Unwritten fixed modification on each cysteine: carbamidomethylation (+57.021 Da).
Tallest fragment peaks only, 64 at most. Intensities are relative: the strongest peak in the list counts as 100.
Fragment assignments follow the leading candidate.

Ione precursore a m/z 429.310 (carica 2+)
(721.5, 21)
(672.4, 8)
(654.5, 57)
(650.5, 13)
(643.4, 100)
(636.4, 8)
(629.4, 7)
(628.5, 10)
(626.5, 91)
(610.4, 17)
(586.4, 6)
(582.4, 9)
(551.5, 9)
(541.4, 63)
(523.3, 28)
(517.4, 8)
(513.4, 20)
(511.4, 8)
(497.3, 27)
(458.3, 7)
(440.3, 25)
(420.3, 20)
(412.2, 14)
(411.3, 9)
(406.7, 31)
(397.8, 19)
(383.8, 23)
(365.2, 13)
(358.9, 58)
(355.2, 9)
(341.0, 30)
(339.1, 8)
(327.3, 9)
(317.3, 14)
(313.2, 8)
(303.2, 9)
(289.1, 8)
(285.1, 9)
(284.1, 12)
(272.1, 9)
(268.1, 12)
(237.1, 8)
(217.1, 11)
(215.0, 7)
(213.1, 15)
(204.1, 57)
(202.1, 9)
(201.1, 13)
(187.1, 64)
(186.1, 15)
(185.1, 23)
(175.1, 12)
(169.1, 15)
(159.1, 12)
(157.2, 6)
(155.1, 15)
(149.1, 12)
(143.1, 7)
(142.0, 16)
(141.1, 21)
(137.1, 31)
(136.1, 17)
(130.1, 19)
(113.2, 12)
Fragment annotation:
y1 155.1
y2 268.1
y3 339.1
y5 551.5
y6 650.5
y7 721.5
y1-H2O 137.1
b3-H2O 289.1
Putative peptide: K(+8.01)AVLVALK(+8.01) 85%
Share of listed intensity explained: 9% | Precursor neutral mass: 856.605 Da

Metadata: Sample from Homo sapiens. Conditions of this sample: strain: HEK293 Flp-In T-REx; material: whole cell lysate; medium: SILAC DMEM high glucose with 10% dialyzed FBS; time: 72 h after siRNA transfection; silac mix: TRABD siRNA versus non-targeting siRNA. Protease: trypsin. Run on Orbitrap Ascend, fragmented with HCD. Fragment m/z values are accurate only to about 0.5.